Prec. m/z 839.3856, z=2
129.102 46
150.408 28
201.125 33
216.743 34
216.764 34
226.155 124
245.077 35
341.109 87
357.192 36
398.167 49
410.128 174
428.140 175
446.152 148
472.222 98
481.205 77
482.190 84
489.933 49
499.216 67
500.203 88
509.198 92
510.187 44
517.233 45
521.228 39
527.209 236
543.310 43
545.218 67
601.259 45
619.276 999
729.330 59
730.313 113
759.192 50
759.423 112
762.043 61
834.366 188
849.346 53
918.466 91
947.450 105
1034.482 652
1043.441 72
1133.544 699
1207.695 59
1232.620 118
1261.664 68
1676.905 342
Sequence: EDNSVVSLSQPKMDE, 0.99
Modified residues: none
Error: +0.2 ppm
Share of listed intensity explained: 67%
Backbone bonds with an ion: 7 of 14
Protein: Transitional endoplasmic reticulum ATPase (VCP, P55072)
Residues: 34-48
Precursor neutral mass: 1676.757 Da
Stretches of unproven order: E1-D2, N3-S4, S9-Q10, P11-E15
What each peak is:
201.125: internal SL
226.155: internal PK
245.077: b2
341.109: b3-H2O
428.140: b4-H2O
446.152: b4
472.222: internal PKMD
527.209: b5-H2O
545.218: b5
601.259: y5-H2O
619.276: y5
729.330: y6-H2O
730.313: y6-NH3
834.366: y7
947.450: y8
1034.482: y9
1133.544: y10
1232.620: y11

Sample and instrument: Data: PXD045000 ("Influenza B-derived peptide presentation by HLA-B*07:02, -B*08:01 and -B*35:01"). Sample from Homo sapiens. Experimental condition: strain: C1R.B*07:02; material: B-lymphoblastoid cells; genotype: transfected with HLA-B*07:02; treatment: uninfected; extract: HLA class I peptides immunopurified with W6/32 antibody; fraction: pool 4. Enzyme: none (no digestion step). Instrument used: Q Exactive.